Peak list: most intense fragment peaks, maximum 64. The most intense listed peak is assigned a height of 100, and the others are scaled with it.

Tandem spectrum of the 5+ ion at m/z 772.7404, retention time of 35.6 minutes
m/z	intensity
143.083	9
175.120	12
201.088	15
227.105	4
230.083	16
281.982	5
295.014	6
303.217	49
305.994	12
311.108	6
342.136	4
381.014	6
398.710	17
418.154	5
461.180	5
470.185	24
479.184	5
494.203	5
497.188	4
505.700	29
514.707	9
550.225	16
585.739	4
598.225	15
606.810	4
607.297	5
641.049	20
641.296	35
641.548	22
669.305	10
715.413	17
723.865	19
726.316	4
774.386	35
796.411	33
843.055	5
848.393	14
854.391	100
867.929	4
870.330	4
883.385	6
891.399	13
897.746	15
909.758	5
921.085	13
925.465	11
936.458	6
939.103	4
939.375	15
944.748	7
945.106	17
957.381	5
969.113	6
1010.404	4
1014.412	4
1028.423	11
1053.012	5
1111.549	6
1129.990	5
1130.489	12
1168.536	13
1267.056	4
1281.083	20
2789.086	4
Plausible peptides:
  YM(ox)GTESQGSAAAEPEDDSFHWTPHTSVEPGHSDKR (highly likely, 90%)
Modified residues: oxidation on M2 | Chemical formula: C163H235N47O61S | Intensity explained: 47% | Bond coverage: 15 of 34 | From protein: Transport and Golgi organization protein 1 homolog (MIA3, Q5JRA6) | Position in protein: 886-920 | Species: Homo sapiens | Residues whose order the peaks leave open: Y1-M2, G3-E5, S6-G8, A12-E13, P14-D17, S18-W21, P23-H24, S26-V27, P29-D33
Labelled peaks: 175.120 y_1 | 303.217 y_2 | 796.411 y_7 | 398.710 y_7 2+ | 925.465 y_8 | 1111.549 y_10 | 606.810 y_11 2+ | 723.865 y_13 2+ | 774.386 y_14 2+ | 1053.012 y_18 2+ | 1281.083 y_22 2+ | 854.391 y_22 3+ | 921.085 y_24 3+ | 311.108 b_2 | 598.225 b_5 | 870.330 b_8 | 957.381 b_9 | 1010.404 b_10-H2O | 143.083 int. AA | 201.088 int. AE | 227.105 int. EP | 494.203 int. PGHSD

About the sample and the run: The origin of the sample is Homo sapiens. enzyme=trypsin. These are HCD spectra.